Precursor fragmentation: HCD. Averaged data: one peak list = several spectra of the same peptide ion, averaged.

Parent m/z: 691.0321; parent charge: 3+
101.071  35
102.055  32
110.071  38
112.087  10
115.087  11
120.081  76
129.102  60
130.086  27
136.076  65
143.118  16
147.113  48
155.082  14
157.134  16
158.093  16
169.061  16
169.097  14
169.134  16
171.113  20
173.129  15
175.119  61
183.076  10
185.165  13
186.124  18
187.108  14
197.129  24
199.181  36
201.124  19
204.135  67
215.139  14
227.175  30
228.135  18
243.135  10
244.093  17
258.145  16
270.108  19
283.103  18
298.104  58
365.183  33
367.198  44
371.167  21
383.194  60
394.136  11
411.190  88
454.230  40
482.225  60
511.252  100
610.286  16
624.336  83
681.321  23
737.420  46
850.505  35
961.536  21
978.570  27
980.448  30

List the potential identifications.
Q[Gln->pyro-Glu]GELAQANNALQLLLGSYGK
Estimated probability: 99%
Also possible: none found

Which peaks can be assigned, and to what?
y1+	147.113
y2+	204.135
y3+	367.198
y4+	454.230
y5+	511.252
y6+	624.336
y7+	737.420
y8+	850.505
y9+	978.570
b2+	169.061
b3+	298.104
b4+	411.190
b5+	482.225
b6+	610.286
b7+	681.321
b10+	980.448
y1-H2O+	129.102
y1-NH3+	130.086
y2-H2O+	186.124
y2-NH3+	187.108
y9-NH3+	961.536
a3+	270.108
a4+	383.194
LG-CO internal	143.118
LG internal	171.113
LL-CO internal	199.181
EL-CO internal	215.139
LL internal	227.175
EL internal	243.135
LGS internal	258.145
ANNA internal	371.167
Q immonium	101.071
E immonium	102.055
Y immonium	136.076

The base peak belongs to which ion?
The ion y5+ accounts for m/z 511.252: the last 5 residues (GSYGK), charge 1+.